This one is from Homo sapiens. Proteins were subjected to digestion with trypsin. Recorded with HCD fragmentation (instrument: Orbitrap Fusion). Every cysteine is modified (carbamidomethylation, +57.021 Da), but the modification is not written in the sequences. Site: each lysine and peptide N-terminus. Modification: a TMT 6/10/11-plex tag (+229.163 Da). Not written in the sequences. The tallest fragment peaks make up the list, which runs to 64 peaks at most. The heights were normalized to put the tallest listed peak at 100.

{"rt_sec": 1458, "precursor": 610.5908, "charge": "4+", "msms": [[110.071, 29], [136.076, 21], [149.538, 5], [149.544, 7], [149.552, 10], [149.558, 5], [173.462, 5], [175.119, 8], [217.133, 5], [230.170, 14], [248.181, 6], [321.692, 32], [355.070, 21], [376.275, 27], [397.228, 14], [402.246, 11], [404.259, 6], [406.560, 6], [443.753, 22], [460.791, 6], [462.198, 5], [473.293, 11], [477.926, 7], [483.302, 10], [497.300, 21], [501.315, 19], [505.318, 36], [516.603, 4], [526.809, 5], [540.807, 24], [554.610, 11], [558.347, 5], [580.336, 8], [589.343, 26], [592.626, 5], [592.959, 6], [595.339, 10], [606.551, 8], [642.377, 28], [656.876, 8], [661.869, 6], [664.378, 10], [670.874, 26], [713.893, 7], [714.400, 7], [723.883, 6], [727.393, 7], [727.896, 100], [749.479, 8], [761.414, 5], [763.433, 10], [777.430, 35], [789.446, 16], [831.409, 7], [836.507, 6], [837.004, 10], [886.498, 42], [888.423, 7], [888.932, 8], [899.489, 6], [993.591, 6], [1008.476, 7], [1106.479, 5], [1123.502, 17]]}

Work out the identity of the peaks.
376.275 [y1]; 505.318 [y2]; 642.377 [y3]; 321.692 [y3^2]; 789.446 [y4]; 886.498 [y5]; 443.753 [y5^2]; 723.883 [y10^2]; 404.259 [b3^2]; 993.591 [b4]; 497.300 [b4^2]; 589.343 [b6^2]; 670.874 [b7^2]; 727.896 [b8^2]; 777.430 [b9^2]; 899.489 [b11^2]; 580.336 [b6-H2O^2]; 661.869 [b7-H2O^2]; 462.198 [int PSYN]; 110.071 [imm(H)]; 136.076 [imm(Y)]; 230.170 [cleaved tag]

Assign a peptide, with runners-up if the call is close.
KGYWPSYNVPFHEK, very strong, 99%

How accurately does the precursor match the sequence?
m/z (calc) = 610.5912; error = -0.6 ppm.

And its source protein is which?
Phospholipase B-like 1 (PLBD1, Q6P4A8), residues 395 to 408.

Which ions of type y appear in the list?
y1, y2, y3, y4, y5 and y10.